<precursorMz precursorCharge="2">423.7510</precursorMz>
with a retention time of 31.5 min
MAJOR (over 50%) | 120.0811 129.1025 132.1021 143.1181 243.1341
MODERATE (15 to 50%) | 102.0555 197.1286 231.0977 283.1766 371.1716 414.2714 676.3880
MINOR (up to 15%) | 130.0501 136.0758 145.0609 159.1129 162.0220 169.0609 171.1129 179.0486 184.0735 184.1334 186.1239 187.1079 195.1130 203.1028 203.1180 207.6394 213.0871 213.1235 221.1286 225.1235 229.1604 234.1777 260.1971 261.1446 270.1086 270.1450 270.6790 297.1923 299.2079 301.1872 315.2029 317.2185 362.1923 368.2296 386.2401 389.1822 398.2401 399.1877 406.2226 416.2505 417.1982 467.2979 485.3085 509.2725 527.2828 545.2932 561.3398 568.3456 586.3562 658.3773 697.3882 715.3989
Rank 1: GIKSVTEL
ID confidence: 99%
Also possible: none found
Mods: none
Elemental formula: C37H67N9O13
Monoisotopic mass: 845.4858 Da
Precursor error: +1.9 ppm
Intensity explained: 49%
Neutral mass: 845.487 Da
Fragment ions: 132.10 -> y1 | 143.12 -> a2 | 243.13 -> y2-H2O | 676.39 -> y6 | 231.10 -> int(TE) | 102.06 -> Imm-E | 568.35 -> b6-H2O | 171.11 -> b2 | 715.40 -> b7 | 586.36 -> b6 | 203.10 -> int(TE-CO) | 416.25 -> int(KSVT) | 697.39 -> b7-H2O | 485.31 -> b5 | 213.09 -> int(TE-H2O) | 467.30 -> b5-H2O | 368.23 -> b4-H2O | 417.20 -> int(SVTE) | 315.20 -> int(KSV) | 187.11 -> int(SV) | 386.24 -> b4 | 159.11 -> int(SV-CO) | 299.21 -> b3 | 261.14 -> y2 | 658.38 -> y6-H2O | 297.19 -> int(KSV-H2O) | 362.19 -> y3

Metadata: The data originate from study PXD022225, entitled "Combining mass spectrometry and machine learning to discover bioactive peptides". Organism(s): Mus musculus. There was no protease digestion in this experiment. The experiment used HCD for fragmentation.